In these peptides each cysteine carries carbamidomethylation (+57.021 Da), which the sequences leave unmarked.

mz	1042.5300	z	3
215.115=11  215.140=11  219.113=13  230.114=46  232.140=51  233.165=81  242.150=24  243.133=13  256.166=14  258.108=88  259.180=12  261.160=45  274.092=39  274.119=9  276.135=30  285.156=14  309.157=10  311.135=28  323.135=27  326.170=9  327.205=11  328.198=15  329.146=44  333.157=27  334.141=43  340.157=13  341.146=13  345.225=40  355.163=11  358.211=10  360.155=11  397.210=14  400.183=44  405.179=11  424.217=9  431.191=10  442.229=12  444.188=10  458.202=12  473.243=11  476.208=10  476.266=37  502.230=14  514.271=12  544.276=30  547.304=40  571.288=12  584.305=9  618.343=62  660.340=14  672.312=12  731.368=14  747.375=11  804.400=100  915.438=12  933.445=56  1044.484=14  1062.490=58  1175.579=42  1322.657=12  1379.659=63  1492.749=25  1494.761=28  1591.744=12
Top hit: LFADAAAALQGFQTQVLGFIEEGEAAMLGR selected as M+1, about even; else LFADAAAALQ[Deamidated]GFQTQVLGFIEEGEAAMLGR, less likely; else LFADAAAALQGFQTQ[Deamidated]VLGFIEEGEAAMLGR, less likely; else LFADAAAALQGFQ[Deamidated]TQVLGFIEEGEAAMLGR, less likely
Source protein: E3 ubiquitin-protein ligase TRIM47 (TRIM47, Q96LD4); Location: 270-299; Protein's organism: Homo sapiens
Labelled peaks under the best match:
215.115=11(y2-17)  215.140=11(internal-IE-28)  219.113=13(internal-FA)  230.114=46(internal-QT)  232.140=51(y2)  233.165=81(a2)  242.150=24(internal-LQ)  243.133=13(internal-IE)  256.166=14(internal-AAL)  258.108=88(internal-ADA)  259.180=12(?)  261.160=45(b2)  274.092=39(?)  274.119=9(?)  276.135=30(internal-FQ)  285.156=14(internal-AAAA)  309.157=10(?)  311.135=28(?)  323.135=27(?)  326.170=9(?)  327.205=11(internal-AAAL)  328.198=15(y3-17)  329.146=44(internal-ADAA)  333.157=27(internal-QGF)  334.141=43(internal-FAD)  340.157=13(?)  341.146=13(?)  345.225=40(y3)  355.163=11(?)  358.211=10(?)  360.155=11(?)  397.210=14(?)  400.183=44(?)  405.179=11(internal-FADA)  424.217=9(?)  431.191=10(?)  442.229=12(?)  444.188=10(?)  458.202=12(?)  473.243=11(?)  476.208=10(?)  476.266=37(y4)  502.230=14(?)  514.271=12(?)  544.276=30(?)  547.304=40(y5)  571.288=12(b6-18)  584.305=9(?)  618.343=62(y6)  660.340=14(b7)  672.312=12(?)  731.368=14(b8)  747.375=11(y7)  804.400=100(y8)  915.438=12(y9-18)  933.445=56(y9)  1044.484=14(y10-18)  1062.490=58(y10)  1175.579=42(y11)  1322.657=12(y12)  1379.659=63(y13)  1492.749=25(y14)  1494.761=28(?)  1591.744=12(?)

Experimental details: Sample: Homo sapiens. Recorded for this sample: material: urinary exosomes. The proteins had been digested by trypsin. Fragmentation was carried out by HCD.